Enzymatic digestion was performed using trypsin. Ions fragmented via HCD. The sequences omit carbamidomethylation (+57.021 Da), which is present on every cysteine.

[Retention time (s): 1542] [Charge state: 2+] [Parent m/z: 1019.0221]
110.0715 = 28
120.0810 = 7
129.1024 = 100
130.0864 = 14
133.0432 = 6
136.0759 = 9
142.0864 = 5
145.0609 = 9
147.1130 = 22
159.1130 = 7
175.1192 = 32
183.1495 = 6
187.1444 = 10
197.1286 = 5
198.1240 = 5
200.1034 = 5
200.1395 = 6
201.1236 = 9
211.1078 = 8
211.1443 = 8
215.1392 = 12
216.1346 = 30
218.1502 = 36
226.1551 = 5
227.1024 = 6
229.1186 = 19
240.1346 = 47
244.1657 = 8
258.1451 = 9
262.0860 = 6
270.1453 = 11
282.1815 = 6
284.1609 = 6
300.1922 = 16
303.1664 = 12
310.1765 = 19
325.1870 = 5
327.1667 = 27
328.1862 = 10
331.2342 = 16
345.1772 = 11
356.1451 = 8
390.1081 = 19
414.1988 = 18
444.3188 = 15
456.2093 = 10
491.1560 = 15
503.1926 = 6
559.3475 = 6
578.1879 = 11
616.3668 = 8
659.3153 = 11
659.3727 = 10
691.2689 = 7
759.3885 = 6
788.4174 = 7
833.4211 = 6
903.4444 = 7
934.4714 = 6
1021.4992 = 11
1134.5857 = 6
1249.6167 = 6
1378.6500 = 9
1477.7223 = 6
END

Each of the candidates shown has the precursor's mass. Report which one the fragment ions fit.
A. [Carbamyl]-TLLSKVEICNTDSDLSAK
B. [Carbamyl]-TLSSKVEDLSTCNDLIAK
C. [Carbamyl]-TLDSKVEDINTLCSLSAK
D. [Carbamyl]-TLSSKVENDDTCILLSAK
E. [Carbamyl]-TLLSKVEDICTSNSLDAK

Final answer: B, [Carbamyl]-TLSSKVEDLSTCNDLIAK. Number of matched b and y ions: 4 for A, 18 for B, 4 for C, 10 for D and 4 for E.

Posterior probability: 0.99
Identified fragments: 147.1130 y1 +K, 218.1502 y2 +A, 331.2342 y3 +I, 444.3188 y4 +L, 559.3475 y5 +D, 833.4211 y7 +CN, 934.4714 y8 +T, 1021.4992 y9 +S, 1134.5857 y10 +L, 1249.6167 y11 +D, 1378.6500 y12 +E, 1477.7223 y13 +V, 145.0609 b1 +[Carbamyl]-T, 258.1451 b2 +L, 345.1772 b3 +S, 659.3727 b6 +SKV, 788.4174 b7 +E, 903.4444 b8 +D, 129.1024 y1-H2O, 130.0864 y1-NH3, 200.1395 y2-H2O, 201.1236 y2-NH3, 240.1346 b2-H2O, 327.1667 b3-H2O, 414.1988 b4-H2O, 303.1664 int SSK, 390.1081 int CND, 491.1560 int TCND, 503.1926 int CNDL, 133.0432 C(cam) immonium